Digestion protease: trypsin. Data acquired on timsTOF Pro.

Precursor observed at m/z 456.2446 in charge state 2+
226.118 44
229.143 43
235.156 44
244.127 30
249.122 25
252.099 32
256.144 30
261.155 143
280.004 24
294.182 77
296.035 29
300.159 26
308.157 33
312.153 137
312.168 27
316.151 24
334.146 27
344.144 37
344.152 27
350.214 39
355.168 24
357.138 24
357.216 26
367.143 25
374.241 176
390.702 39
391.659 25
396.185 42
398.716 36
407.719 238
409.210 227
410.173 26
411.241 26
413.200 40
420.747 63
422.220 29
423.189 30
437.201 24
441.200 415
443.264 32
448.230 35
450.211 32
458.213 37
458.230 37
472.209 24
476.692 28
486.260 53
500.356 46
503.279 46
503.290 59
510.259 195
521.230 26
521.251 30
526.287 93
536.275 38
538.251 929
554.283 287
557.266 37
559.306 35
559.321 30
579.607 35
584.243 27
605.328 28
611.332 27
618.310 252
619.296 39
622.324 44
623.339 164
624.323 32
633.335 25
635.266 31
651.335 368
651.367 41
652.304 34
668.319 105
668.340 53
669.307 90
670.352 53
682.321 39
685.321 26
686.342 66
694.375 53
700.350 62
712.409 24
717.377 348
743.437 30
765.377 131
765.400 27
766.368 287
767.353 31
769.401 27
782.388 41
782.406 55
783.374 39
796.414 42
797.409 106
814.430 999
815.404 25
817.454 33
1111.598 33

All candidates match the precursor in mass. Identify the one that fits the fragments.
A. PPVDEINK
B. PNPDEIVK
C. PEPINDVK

Answer: A (PPVDEINK).

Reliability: 99%
Annotated peaks: 244.127 [y2-NH3+], 261.155 [y2+], 294.182 [b3+], 312.153 [PVD internal], 344.144 [VDE internal], 357.216 [y3-NH3+], 374.241 [y3+], 398.716 [y7-H2O++], 407.719 [y7++], 409.210 [b4+], 441.200 [PVDE internal], 486.260 [y4-NH3+], 503.279 [y4+], 510.259 [a5+], 538.251 [b5+], 554.283 [PVDEI internal], 618.310 [y5+], 623.339 [a6+], 651.335 [b6+], 700.350 [y6-NH3+], 717.377 [y6+], 765.377 [b7+], 796.414 [y7-H2O+], 797.409 [y7-NH3+], 814.430 [y7+]